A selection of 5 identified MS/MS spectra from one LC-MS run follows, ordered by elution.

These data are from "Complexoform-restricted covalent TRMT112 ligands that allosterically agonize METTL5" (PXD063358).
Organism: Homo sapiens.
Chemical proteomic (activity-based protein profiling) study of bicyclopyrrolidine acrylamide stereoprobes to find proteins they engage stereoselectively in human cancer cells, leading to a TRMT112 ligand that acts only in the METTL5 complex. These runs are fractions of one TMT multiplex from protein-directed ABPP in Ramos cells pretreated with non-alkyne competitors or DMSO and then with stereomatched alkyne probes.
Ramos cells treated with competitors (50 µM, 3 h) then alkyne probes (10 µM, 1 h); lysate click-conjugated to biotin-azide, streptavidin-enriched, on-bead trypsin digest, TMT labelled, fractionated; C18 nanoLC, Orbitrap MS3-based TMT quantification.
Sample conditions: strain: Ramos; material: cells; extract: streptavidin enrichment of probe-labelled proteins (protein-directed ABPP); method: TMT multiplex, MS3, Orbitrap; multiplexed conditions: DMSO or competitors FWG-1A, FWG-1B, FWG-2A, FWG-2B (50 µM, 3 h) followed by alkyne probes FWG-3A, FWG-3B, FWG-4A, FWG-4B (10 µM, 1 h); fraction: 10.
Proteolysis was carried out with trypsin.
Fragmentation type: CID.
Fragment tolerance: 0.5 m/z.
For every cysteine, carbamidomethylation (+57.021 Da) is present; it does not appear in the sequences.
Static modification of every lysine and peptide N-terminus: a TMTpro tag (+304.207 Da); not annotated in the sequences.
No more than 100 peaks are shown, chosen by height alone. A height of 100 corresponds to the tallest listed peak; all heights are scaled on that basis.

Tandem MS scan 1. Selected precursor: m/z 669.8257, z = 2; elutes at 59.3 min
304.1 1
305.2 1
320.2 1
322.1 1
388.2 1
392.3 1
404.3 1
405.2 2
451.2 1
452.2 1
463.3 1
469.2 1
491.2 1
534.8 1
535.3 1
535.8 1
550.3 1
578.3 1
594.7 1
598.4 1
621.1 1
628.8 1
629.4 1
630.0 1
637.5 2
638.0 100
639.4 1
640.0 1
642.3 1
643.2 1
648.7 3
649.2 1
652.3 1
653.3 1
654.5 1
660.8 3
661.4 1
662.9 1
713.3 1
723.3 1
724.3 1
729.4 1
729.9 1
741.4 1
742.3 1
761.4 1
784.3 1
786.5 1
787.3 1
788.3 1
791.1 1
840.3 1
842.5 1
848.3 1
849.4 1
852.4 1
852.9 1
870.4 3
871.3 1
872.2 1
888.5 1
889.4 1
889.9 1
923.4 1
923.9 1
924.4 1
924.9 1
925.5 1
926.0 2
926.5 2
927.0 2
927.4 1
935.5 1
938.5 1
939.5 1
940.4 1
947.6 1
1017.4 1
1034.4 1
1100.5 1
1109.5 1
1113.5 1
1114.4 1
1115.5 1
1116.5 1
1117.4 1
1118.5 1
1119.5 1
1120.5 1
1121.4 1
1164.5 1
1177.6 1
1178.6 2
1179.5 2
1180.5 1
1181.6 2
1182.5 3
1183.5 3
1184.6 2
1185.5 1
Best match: WSYEM(+15.99)FR (90%)
Backbone bonds with an ion: 1 of 6
Protein match: Acetyl-CoA carboxylase 1 (ACACA, Q13085)
Peak labels:
ion	m/z
b4+	870.4
parent-H2O++	660.8
b4+ 13C	871.3

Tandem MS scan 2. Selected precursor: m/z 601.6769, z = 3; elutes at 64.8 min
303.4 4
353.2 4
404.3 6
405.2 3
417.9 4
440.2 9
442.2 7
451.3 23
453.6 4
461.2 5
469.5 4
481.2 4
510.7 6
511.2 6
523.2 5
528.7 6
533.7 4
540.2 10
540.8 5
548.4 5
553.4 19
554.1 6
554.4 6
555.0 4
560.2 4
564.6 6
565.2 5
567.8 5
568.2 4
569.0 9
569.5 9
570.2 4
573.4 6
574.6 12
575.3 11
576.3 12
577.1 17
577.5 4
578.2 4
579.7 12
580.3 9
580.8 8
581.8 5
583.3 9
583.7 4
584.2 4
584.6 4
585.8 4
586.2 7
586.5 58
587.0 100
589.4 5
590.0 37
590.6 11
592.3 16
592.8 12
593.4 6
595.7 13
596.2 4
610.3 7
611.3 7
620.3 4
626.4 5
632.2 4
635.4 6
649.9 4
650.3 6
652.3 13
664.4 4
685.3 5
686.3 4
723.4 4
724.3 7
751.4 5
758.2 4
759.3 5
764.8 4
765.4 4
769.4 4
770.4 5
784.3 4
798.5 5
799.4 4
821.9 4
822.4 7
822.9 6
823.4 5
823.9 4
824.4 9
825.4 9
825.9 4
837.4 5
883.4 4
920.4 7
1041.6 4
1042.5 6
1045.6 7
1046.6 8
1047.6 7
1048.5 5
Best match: AFSLNSNLVLHQR (90%)
Backbone bonds with an ion: 8 of 12
Protein match: Zinc finger protein with KRAB and SCAN domains 1 (ZKSCAN1, P17029)
Peak labels:
ion	m/z
y3+	440.2
y4+	553.4
y5+	652.3
y6+	765.4
b2+	523.2
b3+	610.3
b4+	723.4
b5+	837.4
b8++	576.3
b3-H2O+	592.3
parent-H2O+++	595.7

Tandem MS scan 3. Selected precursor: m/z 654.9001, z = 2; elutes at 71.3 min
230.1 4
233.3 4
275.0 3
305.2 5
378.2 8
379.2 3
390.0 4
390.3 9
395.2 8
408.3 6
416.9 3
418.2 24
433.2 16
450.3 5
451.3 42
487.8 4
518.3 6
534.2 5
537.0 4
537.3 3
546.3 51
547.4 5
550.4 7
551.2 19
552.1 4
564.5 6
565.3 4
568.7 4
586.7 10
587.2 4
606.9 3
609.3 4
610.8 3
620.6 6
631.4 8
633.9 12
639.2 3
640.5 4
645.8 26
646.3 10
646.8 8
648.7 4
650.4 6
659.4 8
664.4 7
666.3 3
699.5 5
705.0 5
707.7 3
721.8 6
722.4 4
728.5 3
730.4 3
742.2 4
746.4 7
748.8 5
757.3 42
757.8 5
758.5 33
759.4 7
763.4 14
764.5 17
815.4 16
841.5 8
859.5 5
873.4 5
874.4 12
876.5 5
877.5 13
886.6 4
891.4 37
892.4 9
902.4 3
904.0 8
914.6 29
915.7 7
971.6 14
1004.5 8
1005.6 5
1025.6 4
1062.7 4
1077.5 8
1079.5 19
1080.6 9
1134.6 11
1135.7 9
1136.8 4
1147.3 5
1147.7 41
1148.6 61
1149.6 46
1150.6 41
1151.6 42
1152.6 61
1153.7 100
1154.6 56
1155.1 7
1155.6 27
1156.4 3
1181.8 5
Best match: QLLAALGYR (90%)
Backbone bonds with an ion: 7 of 8
Protein match: Phosphatidylinositol 3,4,5-trisphosphate-dependent Rac exchanger 1 protein (PREX1, Q8TCU6)
Peak labels:
ion	m/z
y3+	395.2
y6+	650.4
y7+	763.4
y8+	876.5
b1+	433.2
b2+	546.3
b3+	659.4
b4+	730.4
b6+	914.6
b7+	971.6
b8+	1134.6
y3-NH3+	378.2
y7-NH3+	746.4
y8-NH3+	859.5
a2+	518.3
a3+	631.4
a6+	886.6
parent-H2O++	645.8
b2+ 13C	547.4
b6+ 13C	915.7
b8+ 13C	1135.7

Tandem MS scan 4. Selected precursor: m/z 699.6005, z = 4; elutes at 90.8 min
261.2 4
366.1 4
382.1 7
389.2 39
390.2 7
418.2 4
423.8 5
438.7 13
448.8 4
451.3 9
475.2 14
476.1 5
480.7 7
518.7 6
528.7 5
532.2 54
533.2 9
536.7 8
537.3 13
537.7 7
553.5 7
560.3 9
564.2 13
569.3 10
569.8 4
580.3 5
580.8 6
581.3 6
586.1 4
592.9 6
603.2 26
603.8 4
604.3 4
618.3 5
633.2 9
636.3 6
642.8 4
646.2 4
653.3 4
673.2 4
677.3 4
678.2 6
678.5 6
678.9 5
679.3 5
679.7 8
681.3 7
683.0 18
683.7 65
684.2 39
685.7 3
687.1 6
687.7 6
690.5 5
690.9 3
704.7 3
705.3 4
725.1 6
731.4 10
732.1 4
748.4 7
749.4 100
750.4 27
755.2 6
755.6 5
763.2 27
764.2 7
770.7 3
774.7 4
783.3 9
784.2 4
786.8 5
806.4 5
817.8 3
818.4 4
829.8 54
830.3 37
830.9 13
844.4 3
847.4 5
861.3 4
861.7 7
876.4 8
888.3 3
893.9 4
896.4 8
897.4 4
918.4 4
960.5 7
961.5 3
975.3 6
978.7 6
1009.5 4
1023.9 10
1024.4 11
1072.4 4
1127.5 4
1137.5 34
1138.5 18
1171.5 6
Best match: VMTIPYQPM(+15.99)PASSPVICAGGQDR (99%)
Backbone bonds with an ion: 12 of 22
Protein match: Poly(rC)-binding protein 1 (PCBP1, Q15365)
Peak labels:
ion	m/z
y3+	418.2
y4+	475.2
y5+	532.2
y6+	603.2
y7+	763.2
y8+	876.4
y8++	438.7
y10+	1072.4
y11++	580.3
y16++	829.8
y17++	893.9
y19++	1024.4
b3+	636.3
b4+	749.4
b6+	1009.5
b7+	1137.5
b7++	569.3
b4-H2O+	731.4
y4+ 13C	476.1
y5+ 13C	533.2
b4+ 13C	750.4
y7+ 13C	764.2
b7+ 13C	1138.5

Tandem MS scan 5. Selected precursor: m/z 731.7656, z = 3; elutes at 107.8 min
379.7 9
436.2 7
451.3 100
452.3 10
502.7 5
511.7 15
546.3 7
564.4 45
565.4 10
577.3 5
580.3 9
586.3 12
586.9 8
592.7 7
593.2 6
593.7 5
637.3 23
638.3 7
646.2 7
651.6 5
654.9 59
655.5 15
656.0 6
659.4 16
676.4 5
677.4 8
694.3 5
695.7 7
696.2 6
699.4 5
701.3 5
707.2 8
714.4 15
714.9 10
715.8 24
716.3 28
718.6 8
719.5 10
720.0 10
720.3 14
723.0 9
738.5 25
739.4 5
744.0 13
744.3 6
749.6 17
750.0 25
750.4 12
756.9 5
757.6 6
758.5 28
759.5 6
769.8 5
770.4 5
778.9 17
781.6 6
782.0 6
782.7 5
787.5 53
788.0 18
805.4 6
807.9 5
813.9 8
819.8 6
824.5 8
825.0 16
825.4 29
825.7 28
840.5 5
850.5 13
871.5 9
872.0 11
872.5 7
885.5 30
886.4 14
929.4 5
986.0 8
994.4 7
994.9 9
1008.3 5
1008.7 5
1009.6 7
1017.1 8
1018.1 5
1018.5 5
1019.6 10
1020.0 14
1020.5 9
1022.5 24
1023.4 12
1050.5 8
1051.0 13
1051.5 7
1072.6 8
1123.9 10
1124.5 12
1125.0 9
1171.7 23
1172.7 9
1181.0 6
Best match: GLALVLSNVHFTGEK (99%)
Backbone bonds with an ion: 11 of 14
Protein match: Caspase-2 (CASP2, P42575)
Peak labels:
ion	m/z
y1+	451.3
y2+	580.3
y3+	637.3
y4+	738.5
y5+	885.5
y6+	1022.5
y6++	511.7
y12++	824.5
b3+	546.3
b4+	659.4
b5+	758.5
b6+	871.5
b8+	1072.6
b9+	1171.7
b9++	586.3
b10++	654.9
b12++	778.9
b14++	872.0
b11-H2O++	719.5
y1+ 13C	452.3
y3+ 13C	638.3
y4+ 13C	739.4
b5+ 13C	759.5
y5+ 13C	886.4
y6+ 13C	1023.4
b9+ 13C	1172.7